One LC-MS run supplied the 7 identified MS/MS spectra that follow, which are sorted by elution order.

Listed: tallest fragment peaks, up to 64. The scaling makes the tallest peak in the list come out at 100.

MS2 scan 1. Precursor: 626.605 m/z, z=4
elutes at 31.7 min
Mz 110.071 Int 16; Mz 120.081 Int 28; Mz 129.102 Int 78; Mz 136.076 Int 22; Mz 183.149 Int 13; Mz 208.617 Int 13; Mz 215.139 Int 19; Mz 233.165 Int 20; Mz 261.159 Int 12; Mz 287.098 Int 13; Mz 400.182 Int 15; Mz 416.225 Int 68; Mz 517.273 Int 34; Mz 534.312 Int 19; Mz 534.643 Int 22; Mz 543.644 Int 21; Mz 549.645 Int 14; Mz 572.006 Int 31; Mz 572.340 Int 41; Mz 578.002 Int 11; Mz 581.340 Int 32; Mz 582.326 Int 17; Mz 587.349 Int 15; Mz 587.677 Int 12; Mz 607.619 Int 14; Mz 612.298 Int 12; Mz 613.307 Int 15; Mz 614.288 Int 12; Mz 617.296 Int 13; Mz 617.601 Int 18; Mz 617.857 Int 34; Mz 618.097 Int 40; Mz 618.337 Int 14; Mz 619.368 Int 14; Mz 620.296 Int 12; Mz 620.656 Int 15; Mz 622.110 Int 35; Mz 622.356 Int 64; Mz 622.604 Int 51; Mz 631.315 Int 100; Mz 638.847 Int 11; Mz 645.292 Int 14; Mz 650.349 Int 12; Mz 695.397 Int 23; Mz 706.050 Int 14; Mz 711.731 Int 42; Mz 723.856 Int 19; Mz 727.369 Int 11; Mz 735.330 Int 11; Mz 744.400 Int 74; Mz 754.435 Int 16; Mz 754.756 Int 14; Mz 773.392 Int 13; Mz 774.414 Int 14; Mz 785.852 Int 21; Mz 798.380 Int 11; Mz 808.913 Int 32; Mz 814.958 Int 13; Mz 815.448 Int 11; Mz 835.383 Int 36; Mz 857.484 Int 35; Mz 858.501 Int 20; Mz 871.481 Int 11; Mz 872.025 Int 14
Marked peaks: y4 (416.225), y4^2 (208.617), y5 +T (517.273), y6 +N (631.315), y7 +L (744.400), y8 +L (857.484), y21^3 (711.731), y22^3 +K (754.435), b16^3 (549.645), y6-H2O (613.307), y6-NH3 (614.288), y7-NH3 (727.369), b16-H2O^2 (814.958), b16-NH3^2 (815.448), a2 (215.139), internal-PKGAEV (582.326)
Assignment: EIKPGSRPTVPKGAEVLLNTPGSR
Chance of being right: 90%
Also possible: none in contention
Modifications: none

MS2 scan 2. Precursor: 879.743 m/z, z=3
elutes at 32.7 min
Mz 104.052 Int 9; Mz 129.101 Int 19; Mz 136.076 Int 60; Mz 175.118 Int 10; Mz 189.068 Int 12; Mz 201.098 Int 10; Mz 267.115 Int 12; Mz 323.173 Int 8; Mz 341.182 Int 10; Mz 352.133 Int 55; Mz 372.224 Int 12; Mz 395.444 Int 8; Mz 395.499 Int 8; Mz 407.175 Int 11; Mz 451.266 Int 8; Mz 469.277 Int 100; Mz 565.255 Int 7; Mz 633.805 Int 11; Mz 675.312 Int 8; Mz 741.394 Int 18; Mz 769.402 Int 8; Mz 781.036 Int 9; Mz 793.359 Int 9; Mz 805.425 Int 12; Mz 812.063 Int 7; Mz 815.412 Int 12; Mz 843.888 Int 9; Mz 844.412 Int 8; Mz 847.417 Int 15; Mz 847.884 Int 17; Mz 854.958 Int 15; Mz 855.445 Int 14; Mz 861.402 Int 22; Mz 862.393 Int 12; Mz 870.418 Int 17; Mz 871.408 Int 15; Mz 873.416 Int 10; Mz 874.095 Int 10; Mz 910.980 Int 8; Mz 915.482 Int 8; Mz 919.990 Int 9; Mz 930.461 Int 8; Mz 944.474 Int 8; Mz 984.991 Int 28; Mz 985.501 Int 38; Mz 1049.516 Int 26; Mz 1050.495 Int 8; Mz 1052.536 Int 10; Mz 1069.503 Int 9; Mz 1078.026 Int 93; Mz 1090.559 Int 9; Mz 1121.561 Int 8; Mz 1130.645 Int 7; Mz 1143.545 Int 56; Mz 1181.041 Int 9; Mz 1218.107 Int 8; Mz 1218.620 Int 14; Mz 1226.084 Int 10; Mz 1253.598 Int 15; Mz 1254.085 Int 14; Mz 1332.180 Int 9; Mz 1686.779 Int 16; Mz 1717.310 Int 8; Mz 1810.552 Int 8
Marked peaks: y3 +PQK (372.224), y4 +P (469.277), y14^2 (741.394), y15^2 +Q (805.425), y16^2 +V (854.958), y18^2 +ME (984.991), y19^2 +E (1049.516), y20^2 +G (1078.026), y21^2 +M (1143.545), y23^2 +GY (1253.598), b2 +MG (189.068), b3 +Y (352.133), y1-H2O (129.101), y4-H2O (451.266), y10-H2O (1052.536), y20-NH3^2 (1069.503), internal-PPQ (323.173), M immonium (104.052), Y immonium (136.076), y18^2 13C (985.501)
Assignment: MGYMGEMEVQGPTRESGQSLPPQK
Chance of being right: 90%
Also possible: none in contention
Modifications: none

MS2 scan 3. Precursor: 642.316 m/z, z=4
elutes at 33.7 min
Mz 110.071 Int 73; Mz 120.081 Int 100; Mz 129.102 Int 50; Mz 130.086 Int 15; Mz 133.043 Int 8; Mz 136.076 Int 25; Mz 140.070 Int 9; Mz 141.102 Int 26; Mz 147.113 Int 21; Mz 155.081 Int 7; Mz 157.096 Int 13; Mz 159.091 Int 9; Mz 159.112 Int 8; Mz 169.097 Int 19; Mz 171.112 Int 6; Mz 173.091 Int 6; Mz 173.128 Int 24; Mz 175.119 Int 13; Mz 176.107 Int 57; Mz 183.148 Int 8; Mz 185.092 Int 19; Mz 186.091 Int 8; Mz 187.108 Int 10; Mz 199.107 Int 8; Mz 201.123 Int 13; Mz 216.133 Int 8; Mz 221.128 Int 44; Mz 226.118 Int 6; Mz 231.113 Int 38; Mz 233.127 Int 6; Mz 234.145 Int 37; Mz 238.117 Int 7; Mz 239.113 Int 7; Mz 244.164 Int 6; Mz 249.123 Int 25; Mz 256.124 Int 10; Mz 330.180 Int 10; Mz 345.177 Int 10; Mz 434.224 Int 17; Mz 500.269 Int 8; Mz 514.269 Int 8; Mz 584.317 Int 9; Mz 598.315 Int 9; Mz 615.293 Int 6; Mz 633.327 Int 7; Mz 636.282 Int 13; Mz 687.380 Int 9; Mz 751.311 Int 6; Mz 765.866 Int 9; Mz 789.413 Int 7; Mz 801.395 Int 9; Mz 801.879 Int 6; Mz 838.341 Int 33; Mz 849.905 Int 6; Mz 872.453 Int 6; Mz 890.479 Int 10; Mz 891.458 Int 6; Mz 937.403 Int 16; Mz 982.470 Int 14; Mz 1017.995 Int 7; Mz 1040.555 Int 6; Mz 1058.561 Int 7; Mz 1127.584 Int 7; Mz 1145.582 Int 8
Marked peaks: y1 +K (147.113), y2 +S (234.145), y4 +AE (434.224), y6 +SD (636.282), y7 +D (751.311), y8 +S (838.341), y9 +V (937.403), y18^2 (982.470), y19^2 +A (1017.995), b2 +FT (249.123), y1-H2O (129.102), y1-NH3 (130.086), y2-H2O (216.133), y3-H2O (345.177), y3-H2O^2 (173.091), b2-H2O (231.113), b3-H2O (330.180), b5-H2O (514.269), a2 (221.128), internal-PA-CO (141.102), internal-SP-CO (157.096), internal-VS-CO (159.112), internal-PA (169.097), internal-PT-CO (171.112), internal-TV-CO (173.128), internal-SP (185.092), internal-VS (187.108), internal-PT (199.107), internal-TV (201.123), internal-TH (239.113), H immonium (110.071), F immonium (120.081)
Assignment: FTVSPAPTSRFSITHVSDSDAESK
Chance of being right: 90%
Also possible: none in contention
Modifications: none

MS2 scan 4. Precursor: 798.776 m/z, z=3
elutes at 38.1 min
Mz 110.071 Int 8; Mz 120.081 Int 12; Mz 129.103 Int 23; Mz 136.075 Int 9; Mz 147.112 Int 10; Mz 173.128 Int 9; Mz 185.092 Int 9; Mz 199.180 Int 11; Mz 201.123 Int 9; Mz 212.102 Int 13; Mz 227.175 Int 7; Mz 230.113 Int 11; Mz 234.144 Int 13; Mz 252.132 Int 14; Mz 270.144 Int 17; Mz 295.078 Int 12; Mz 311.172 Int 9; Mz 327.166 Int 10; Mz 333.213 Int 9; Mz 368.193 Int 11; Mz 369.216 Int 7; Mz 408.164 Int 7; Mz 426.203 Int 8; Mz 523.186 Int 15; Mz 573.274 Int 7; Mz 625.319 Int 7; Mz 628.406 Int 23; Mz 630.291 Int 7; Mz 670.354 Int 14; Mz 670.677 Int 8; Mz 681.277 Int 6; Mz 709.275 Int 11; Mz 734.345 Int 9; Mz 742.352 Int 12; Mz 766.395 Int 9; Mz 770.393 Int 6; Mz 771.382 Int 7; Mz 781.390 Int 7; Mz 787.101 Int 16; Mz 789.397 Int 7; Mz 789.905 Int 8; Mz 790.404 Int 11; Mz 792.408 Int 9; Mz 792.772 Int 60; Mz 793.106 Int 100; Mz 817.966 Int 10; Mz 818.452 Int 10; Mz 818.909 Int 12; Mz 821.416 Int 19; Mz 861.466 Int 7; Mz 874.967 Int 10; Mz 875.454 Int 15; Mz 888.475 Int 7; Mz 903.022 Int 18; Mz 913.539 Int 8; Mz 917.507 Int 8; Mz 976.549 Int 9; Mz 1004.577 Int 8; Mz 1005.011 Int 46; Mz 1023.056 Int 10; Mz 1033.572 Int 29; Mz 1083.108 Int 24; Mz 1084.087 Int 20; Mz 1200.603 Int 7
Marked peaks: y1 +K (147.112), y2 +S (234.144), y3 +V (333.213), y6 +PVV (628.406), y16^2 (817.966), y18^2 +GL (903.022), y19^2 +F (976.549), y21^2 +GG (1033.572), y22^2 +V (1083.108), b2 +QT (230.113), b16^2 (770.393), y1-H2O (129.103), b2-H2O (212.102), b3-H2O (311.172), b4-H2O (368.193), b5-NH3 (426.203), b6-NH3 (573.274), b7-NH3 (630.291), b17-NH3^2 (818.909), b18-H2O^2 (874.967), b18-NH3^2 (875.454), b21-NH3^2 (1023.056), parent-H2O^3 (792.772), parent-NH3^3 (793.106), internal-TV-CO (173.128), internal-TV (201.123), H immonium (110.071), F immonium (120.081)
Assignment: QTVGGFGLSIKGGAEHNIPVVVSK
Chance of being right: 90%
Also possible: none in contention
Modifications: none

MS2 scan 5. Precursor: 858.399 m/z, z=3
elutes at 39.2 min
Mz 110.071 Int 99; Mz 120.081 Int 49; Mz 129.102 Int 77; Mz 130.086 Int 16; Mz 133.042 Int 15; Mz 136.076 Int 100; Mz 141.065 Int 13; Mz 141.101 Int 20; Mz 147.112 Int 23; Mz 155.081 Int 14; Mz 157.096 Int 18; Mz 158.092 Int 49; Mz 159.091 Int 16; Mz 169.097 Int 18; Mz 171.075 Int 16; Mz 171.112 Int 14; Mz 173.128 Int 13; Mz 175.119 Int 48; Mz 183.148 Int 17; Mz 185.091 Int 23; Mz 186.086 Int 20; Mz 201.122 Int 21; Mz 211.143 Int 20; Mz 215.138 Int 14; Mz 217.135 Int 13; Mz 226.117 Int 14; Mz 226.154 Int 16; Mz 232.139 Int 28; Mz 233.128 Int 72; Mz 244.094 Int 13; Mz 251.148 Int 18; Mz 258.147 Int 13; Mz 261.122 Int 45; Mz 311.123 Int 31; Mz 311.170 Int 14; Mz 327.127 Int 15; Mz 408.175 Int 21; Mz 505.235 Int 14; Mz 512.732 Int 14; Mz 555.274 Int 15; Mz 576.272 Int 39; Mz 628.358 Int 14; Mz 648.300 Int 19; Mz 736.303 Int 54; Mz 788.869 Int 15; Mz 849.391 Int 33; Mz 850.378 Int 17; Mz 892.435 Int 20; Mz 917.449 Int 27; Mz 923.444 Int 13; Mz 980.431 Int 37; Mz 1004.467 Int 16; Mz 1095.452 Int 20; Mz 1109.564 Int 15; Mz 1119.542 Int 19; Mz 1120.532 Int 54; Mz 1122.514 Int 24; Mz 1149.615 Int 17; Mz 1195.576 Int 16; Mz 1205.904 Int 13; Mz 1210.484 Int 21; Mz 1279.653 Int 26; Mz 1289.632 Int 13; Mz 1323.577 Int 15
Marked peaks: y1 +R (175.119), y2 +G (232.139), y5 +GSE (505.235), y6 +A (576.272), y7 +C(+57.02) (736.303), y8 +L (849.391), y9 +M (980.431), y10 +D (1095.452), y11 +D (1210.484), y12 +L (1323.577), y16^2 (917.449), y20^2 (1122.514), b2 +NA (186.086), b10^2 (512.732), b11-H2O (1119.542), b15-NH3^2 (788.869), a2 (158.092), H immonium (110.071), C(cam) immonium (133.042)
Assignment: NASGHTGDRQLILDDMLC(+57.02)AGSEGR
Chance of being right: 99%
Also possible: none in contention
Modifications: carbamidomethylation on C18

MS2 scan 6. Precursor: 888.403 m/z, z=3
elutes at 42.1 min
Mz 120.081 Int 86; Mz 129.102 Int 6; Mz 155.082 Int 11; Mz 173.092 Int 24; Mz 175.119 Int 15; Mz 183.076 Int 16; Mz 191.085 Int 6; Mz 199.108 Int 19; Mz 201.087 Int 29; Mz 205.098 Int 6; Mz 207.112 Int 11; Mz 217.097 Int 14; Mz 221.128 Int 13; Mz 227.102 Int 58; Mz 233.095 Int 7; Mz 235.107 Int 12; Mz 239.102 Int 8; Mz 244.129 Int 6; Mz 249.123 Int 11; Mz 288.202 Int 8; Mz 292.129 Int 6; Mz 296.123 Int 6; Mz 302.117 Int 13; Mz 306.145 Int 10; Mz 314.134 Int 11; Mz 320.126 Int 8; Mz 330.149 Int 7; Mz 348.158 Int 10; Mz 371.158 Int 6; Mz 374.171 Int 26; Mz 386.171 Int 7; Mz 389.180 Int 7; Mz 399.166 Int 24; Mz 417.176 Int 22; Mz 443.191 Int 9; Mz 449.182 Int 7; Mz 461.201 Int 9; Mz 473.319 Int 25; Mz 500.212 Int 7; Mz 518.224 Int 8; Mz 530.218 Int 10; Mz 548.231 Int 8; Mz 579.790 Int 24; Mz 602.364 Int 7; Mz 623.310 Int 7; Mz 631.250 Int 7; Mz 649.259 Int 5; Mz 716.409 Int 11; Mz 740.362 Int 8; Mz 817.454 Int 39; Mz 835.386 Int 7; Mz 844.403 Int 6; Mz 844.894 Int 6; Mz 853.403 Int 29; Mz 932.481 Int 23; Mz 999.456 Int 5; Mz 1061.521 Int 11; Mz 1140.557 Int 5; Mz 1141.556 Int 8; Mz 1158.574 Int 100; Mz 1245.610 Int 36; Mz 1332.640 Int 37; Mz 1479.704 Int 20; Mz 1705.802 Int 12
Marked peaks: y1 +R (175.119), y2 +I (288.202), y4 +GK (473.319), y5 +E (602.364), y6 +N (716.409), y7 +T (817.454), y8 +D (932.481), y9 +E (1061.521), y10 +P (1158.574), y10^2 (579.790), y11 +S (1245.610), y11^2 (623.310), y12 +S (1332.640), y13 +F (1479.704), y13^2 (740.362), y15 +PE (1705.802), y15^2 (853.403), b2 +EA (201.087), b3 +F (348.158), y10-H2O (1140.557), y10-NH3 (1141.556), y15-H2O^2 (844.403), y15-NH3^2 (844.894), b2-H2O (183.076), b3-H2O (330.149), b4-H2O (417.176), b6-H2O (649.259), a2 (173.092), internal-PE-CO (199.108), internal-FG (205.098), internal-FS-CO (207.112), internal-FS-H2O (217.097), internal-TF-CO (221.128), internal-PE (227.102), internal-MT (233.095), internal-FS (235.107), internal-TF (249.123), internal-FGS (292.129), internal-SPE-H2O (296.123), internal-SMT-H2O (302.117), internal-AFS (306.145), internal-SPE (314.134), internal-SMT (320.126), internal-GSPE (371.158), internal-PEF (374.171), internal-FGSP (389.180), internal-SPEF (461.201), F immonium (120.081)
Assignment: EAFSMTFGSPEFSSPEDTNEGKIR
Chance of being right: 99%
Also possible: none in contention
Modifications: none

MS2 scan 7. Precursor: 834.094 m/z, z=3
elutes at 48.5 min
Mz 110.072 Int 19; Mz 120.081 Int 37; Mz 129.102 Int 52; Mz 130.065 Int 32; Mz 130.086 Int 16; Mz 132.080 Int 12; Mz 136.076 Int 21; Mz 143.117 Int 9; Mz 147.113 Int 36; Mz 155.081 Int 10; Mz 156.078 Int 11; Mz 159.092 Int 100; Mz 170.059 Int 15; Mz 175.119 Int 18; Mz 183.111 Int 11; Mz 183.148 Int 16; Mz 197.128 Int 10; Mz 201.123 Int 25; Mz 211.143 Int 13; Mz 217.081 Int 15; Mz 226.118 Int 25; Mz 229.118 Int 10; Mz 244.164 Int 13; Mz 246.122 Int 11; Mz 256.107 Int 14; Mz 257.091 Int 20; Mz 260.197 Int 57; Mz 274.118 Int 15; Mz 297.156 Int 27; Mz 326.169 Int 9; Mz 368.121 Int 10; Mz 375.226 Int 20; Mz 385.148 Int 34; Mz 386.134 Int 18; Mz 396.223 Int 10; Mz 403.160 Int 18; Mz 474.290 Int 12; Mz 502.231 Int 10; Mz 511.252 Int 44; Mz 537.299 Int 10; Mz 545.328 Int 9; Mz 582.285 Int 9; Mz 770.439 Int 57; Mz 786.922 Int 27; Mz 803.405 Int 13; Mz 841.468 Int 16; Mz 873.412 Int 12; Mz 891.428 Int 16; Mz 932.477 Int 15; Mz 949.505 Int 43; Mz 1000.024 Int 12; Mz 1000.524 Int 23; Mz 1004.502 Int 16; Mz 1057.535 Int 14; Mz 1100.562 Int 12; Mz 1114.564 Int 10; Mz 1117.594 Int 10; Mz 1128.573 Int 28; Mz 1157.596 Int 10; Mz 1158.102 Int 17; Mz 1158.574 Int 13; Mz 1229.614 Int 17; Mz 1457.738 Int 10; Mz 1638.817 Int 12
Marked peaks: y1 +K (147.113), y2 +I (260.197), y3 +D (375.226), y4 +V (474.290), y5 +A (545.328), y8 +PGA (770.439), y9 +A (841.468), y15^2 (786.922), y18^2 +PLD (949.505), y19^2 +T (1000.024), y22^2 +SEV (1157.596), b2 +WS (274.118), b3 +E (403.160), b4 +V (502.231), y1-H2O (129.102), y1-NH3 (130.086), b2-H2O (256.107), b3-H2O (385.148), a2 (246.122), internal-PG (155.081), internal-VT-H2O (183.111), internal-PL-CO (183.148), internal-VT (201.123), internal-PL (211.143), internal-SE (217.081), internal-APG (226.118), internal-EV (229.118), internal-AAPG (297.156), internal-PLD (326.169), internal-PGAAV (396.223), internal-PGAAVD (511.252), F immonium (120.081), W immonium (159.092), y19^2 13C (1000.524), y22^2 13C (1158.102)
Assignment: WSEVTPLDFREDLAAPGAAVDIK
Chance of being right: 99%
Also possible: none in contention
Modifications: none

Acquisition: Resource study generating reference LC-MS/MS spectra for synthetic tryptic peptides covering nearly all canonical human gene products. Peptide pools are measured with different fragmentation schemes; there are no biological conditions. Experimental condition: run type: standard. Fragmentation type: HCD. The sample consists of synthetic peptides.